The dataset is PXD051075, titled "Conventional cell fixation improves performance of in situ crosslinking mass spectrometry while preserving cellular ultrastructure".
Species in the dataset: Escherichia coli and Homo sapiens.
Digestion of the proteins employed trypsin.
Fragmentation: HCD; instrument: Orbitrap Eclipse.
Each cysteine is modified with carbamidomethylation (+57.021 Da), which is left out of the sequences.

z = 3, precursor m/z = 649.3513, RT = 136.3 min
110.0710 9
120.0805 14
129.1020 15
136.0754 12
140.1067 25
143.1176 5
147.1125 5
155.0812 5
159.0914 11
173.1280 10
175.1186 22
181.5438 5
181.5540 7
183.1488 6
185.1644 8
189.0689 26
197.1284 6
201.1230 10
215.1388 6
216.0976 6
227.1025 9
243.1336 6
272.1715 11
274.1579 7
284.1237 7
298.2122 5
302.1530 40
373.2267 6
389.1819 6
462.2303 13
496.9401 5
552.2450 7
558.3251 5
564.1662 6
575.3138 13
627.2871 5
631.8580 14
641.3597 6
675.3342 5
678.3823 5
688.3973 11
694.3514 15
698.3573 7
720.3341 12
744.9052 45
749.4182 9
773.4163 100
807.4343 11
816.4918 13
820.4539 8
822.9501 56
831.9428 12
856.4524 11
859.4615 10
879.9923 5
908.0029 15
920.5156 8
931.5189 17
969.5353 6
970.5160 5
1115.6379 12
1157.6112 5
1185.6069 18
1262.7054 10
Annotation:
175.1186 y1 +R
462.2303 y4 +SAE
575.3138 y5 +L
688.3973 y6 +L
816.4918 y7 +K
931.5189 y8 +D
1115.6379 y9 +K[+56.0262]
558.3251 y9++
1262.7054 y10 +F
631.8580 y10++
744.9052 y12++ +PE
773.4163 y13++ +G
822.9501 y14++ +V
908.0029 y16++ +GI
189.0689 b2 +MG
302.1530 b3 +I
274.1579 a3
155.0812 internal GP
173.1280 internal LS-CO
201.1230 internal LS
227.1025 internal PE
284.1237 internal GPE
120.0805 F immonium
Possible peptides:
  MGIVGPEFK[+56.0262]DKLLSAER: 0.90
Formula: C87H144N22O26S
Monoisotopic mass: 1945.0343 Da
Error: -1.1 ppm
Intensity explained: 58%
Cleavages seen: 13 of 16
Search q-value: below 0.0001